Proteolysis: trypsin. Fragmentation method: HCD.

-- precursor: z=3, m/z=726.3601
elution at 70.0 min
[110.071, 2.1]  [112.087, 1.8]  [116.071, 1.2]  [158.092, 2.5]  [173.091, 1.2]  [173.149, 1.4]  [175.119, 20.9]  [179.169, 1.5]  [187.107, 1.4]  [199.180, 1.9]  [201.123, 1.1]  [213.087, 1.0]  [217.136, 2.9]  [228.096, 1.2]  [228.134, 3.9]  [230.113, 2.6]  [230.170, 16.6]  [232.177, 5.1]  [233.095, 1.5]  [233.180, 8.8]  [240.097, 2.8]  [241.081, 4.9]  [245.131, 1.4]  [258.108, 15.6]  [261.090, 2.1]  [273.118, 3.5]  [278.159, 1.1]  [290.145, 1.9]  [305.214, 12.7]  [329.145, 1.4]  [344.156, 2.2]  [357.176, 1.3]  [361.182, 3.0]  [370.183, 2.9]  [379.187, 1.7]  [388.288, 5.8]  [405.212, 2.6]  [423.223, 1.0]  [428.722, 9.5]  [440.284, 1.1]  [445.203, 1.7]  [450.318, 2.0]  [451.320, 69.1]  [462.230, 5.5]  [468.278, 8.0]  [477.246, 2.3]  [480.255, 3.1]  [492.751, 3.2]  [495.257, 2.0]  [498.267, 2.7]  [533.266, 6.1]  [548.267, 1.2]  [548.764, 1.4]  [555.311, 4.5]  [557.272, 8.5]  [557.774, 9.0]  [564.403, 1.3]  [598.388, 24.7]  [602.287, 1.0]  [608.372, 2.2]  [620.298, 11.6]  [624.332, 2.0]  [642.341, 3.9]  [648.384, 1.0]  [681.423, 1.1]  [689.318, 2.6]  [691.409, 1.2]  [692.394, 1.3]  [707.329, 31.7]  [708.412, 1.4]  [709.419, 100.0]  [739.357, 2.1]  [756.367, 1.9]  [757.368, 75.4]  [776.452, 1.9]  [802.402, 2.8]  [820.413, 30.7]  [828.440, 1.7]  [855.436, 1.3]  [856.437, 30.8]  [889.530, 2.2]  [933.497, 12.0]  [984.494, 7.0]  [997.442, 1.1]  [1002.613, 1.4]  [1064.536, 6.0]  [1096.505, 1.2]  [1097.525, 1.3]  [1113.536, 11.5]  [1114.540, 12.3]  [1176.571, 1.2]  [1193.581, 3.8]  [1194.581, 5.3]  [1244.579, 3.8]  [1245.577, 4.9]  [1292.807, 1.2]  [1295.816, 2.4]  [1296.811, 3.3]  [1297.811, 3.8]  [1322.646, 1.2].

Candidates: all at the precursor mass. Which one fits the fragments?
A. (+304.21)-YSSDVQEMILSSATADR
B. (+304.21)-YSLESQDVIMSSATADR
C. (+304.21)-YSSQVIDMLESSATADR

(A)
How many b and y ions does each candidate match? 19 for A, 9 for B and 10 for C.

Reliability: 0.99
Fragment annotation: b4 = 757.368, y7 = 707.329, b5 = 856.437, y8 = 820.413, y1 = 175.119, internal-QE = 258.108, intact tag = 305.214, b7 iso1 = 1114.540, y9 = 933.497, y6 = 620.298, b7 = 1113.536, b1 = 468.278, b6 = 984.494, y5 = 533.266, y10 = 1064.536, y4 = 462.230, y11 iso1 = 1194.581, b8 iso1 = 1245.577, b2 = 555.311, internal-VQ = 228.134, b3 = 642.341, b8 = 1244.579, y11 = 1193.581, y2-NH3 = 273.118, y3 = 361.182, internal-MI-CO = 217.136, y8-H2O = 802.402, internal-QE-H2O = 240.097, y7-H2O = 689.318, internal-QE-CO = 230.113, y1-NH3 = 158.092, y3-NH3 = 344.156, b4-H2O = 739.357, internal-EM = 261.090, b3-H2O = 624.332, y2 = 290.145, Imm-R-NH3 = 112.087, a5 = 828.440, y4-NH3 = 445.203, internal-EM-CO = 233.095, internal-MI = 245.131, internal-VQE = 357.176, internal-AT = 173.091, b7-NH3 = 1096.505, internal-LS = 201.123, a1 = 440.284, y6-H2O = 602.287